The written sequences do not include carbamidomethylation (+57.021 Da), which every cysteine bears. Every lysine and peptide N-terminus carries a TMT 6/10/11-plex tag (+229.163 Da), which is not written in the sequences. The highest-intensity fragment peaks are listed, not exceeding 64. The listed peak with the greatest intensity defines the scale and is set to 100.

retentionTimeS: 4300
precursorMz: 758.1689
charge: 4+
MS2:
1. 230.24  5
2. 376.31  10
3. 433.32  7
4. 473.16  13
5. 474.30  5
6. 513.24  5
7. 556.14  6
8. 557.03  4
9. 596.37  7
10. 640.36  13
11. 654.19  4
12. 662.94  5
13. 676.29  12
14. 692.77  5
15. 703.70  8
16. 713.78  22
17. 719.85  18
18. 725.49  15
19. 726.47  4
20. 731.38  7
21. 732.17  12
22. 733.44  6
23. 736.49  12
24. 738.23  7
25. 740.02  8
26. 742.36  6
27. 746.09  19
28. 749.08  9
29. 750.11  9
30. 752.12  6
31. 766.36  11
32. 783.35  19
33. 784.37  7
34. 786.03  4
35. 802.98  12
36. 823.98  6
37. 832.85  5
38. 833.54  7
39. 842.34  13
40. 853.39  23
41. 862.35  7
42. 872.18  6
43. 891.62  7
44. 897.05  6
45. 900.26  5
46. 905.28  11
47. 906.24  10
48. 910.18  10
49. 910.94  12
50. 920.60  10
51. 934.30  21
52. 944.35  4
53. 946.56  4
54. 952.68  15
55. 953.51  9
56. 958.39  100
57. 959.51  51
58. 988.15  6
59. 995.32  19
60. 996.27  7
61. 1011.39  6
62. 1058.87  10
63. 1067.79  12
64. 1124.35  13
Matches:
- SQSGSPVR(me2)YQQETNVSQLPGRPK, 70%
Observed mass: 3028.646 Da
Peak annotations:
y1 376.31
y2 473.16
y5 783.35
y10^2 662.94
y11^2 713.78
y13^2 842.34
y22^3 905.28
b5 676.29
b7 872.18
b11^2 738.23
b12^2 802.98
b14^2 910.94
b17^2 1067.79
b18^2 1124.35
y5-NH3 766.36
b13^2 or b21^3 853.39
y2 iso1 474.30
y5 iso1 784.37

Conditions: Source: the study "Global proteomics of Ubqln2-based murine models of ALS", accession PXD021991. The study's record names Homo sapiens and Mus musculus. The sample: material: hippocampus; tmt channels: Ubqln2 knockout and wild type littermates mixed; method: TMT10-plex SPS-MS3, Orbitrap Fusion; fraction: 6. Digestion: trypsin. Fragmented using CID. Fragments were measured at unit resolution, so match them within 0.5 m/z.